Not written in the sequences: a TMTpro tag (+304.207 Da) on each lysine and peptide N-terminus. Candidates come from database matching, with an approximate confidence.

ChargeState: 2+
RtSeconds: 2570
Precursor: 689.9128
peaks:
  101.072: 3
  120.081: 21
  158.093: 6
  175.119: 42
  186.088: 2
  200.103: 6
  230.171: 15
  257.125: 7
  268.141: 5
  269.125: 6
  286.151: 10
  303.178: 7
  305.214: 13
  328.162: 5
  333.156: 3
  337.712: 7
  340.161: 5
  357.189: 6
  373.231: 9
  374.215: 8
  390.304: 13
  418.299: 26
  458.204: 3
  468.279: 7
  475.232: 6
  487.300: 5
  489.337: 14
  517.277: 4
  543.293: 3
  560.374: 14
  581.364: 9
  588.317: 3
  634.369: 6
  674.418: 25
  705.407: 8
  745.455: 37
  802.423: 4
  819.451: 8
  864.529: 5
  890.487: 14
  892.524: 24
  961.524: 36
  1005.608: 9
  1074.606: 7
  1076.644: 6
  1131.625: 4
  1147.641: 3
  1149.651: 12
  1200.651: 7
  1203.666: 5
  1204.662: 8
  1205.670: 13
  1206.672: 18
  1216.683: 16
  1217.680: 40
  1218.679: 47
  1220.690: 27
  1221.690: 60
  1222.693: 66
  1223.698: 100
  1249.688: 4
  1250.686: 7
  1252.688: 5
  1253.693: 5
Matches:
1. LAANAFLAQR - 0.99
PTMs: only the fixed ones
Formula: C56[13C]7H104N16[15N]2O16
Monoisotopic mass: 1377.8053 Da
Backbone bonds with an ion: 9 of 9
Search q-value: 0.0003
Source protein: UDP-glucose 6-dehydrogenase (Ugdh, O70475)
Protein positions: 221-230
Measured neutral mass: 1377.811 Da
Stretches of unproven order: none
Fragment matches: 175.119 = y1; 303.178 = y2; 374.215 = y3; 487.300 = y4; 634.369 = y5; 705.407 = y6; 819.451 = y7; 890.487 = y8; 961.524 = y9; 418.299 = b1; 489.337 = b2; 560.374 = b3; 674.418 = b4; 745.455 = b5; 892.524 = b6; 1005.608 = b7; 1076.644 = b8; 158.093 = y1-NH3; 286.151 = y2-NH3; 357.189 = y3-NH3; 802.423 = y7-NH3; 390.304 = a1; 864.529 = a6; 257.125 = AAN internal; 328.162 = AANA internal; 333.156 = NAF internal; 101.072 = imm Q; 120.081 = imm F; 305.214 = tag ion

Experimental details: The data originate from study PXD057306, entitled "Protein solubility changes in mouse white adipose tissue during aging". The analysed material came from Mus musculus. Sample details: run type: fraction series; material: white adipose tissue; fraction: basic pH reverse phase fraction 40. Cleaved with trypsin. The fragmentation method was HCD, and the measurements were made on Q Exactive HF.